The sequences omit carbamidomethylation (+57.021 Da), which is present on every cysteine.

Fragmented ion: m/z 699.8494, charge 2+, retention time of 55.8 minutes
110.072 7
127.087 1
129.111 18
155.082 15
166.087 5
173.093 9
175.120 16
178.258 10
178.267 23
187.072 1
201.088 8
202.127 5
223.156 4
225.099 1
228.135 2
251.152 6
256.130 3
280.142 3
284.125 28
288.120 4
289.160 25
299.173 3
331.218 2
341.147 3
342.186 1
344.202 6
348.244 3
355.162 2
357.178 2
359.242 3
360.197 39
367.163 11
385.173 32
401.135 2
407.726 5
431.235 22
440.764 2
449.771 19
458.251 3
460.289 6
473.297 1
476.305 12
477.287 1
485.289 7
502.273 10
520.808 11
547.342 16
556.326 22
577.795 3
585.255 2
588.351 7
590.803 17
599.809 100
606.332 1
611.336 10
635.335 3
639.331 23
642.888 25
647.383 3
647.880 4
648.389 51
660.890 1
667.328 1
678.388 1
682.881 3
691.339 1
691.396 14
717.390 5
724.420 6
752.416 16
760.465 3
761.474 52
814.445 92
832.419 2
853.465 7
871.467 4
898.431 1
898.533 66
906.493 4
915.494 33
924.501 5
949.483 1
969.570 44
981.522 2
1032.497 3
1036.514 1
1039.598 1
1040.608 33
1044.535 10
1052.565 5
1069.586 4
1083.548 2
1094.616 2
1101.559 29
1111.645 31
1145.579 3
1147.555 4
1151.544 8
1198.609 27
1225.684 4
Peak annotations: y1 +R (175.12), y3 +AL (359.24), y4 +T (460.29), y5 +Q (588.35), y6 +E (717.39), y7 +P (814.45), y7++ (407.73), y8 +T (915.49), y8++ (458.25), y9 +E (1044.54), y10 +G (1101.56), y11 +P (1198.61), y11++ (599.81), b2 +AE (201.09), b4 +PG (355.16), b6 +ET (585.26), y10-H2O (1083.55), y11-H2O++ (590.80), a2 (173.09), prec-NH3++ (691.34), int. EPG (284.13), int. GET (288.12), int. PGET (385.17)
Best candidate: AEPGETPEQTALR [near certain]
Monoisotopic mass: 1397.6787 Da | Precursor mass error: +4.0 ppm | Backbone bonds with an ion: 10 of 12 | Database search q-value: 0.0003 | Neutral mass: 1397.684 Da | Residues the ladder does not order: A1-E2, A11-L12

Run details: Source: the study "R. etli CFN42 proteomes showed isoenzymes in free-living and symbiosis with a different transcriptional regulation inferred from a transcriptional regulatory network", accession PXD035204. Derived from Rhizobium etli CFN 42. The sample: strain: CFN42; material: bacteroids from root nodules; setting: symbiosis with Phaseolus vulgaris; time: 18 days post-inoculation. Peptides were produced with trypsin as the protease. Precursors were fragmented using HCD; instrument: LTQ.